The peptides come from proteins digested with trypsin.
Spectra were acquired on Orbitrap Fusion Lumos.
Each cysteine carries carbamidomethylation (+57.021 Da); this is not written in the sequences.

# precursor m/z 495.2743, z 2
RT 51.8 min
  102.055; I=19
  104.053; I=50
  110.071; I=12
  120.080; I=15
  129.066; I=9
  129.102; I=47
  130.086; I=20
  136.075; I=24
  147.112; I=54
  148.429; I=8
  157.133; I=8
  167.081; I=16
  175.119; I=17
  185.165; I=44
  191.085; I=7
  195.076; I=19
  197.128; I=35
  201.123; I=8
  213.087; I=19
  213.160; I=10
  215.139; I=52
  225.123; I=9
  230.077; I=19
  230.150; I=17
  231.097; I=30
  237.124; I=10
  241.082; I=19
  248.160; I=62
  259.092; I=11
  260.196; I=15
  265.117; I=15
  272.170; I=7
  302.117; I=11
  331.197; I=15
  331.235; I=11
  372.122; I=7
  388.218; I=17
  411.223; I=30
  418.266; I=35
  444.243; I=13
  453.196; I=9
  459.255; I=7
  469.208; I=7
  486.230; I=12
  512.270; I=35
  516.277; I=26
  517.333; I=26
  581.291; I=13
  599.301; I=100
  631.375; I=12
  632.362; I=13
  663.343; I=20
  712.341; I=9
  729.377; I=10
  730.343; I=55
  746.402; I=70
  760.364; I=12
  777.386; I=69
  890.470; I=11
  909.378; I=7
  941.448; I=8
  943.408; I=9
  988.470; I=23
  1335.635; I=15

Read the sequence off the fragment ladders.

A neutral mass of 988.534 Da follows from the precursor at m/z 495.2743 with charge 2+.

Here is the y series, read from the C-terminus and starting from water plus a proton (19.018):
y1 147.112: +128.094 = K
y3 331.197: +184.085 = perhaps P + S (order unknown)
y4 388.218: +57.021 = G
y5 459.255: +71.037 = A
y6 516.277: +57.022 = G
y7 663.343: +147.066 = F
y8 777.386: +114.043 = N
y9 890.470: +113.084 = L/I
Intact peptide (MH+) less the final y ion: 99.07 = V

Combined: VLNFGAG<gap 184.085>K. These steps give only the mass of each gap. Read L as L or I.

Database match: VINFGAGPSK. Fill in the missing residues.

184.085 Da is PS, whose residues add up to 184.085.
Calculated mass 988.534 Da; observed 988.534 Da.

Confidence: 0.99
Identified fragments: 120.08 F immonium | 129.10 y1-H2O | 130.09 y1-NH3 | 147.11 y1 | 185.17 a2 | 213.16 b2 | 331.20 y3 | 388.22 y4 | 459.26 y5 | 516.28 y6 | 663.34 y7 | 760.36 y8-NH3 | 777.39 y8 | 890.47 y9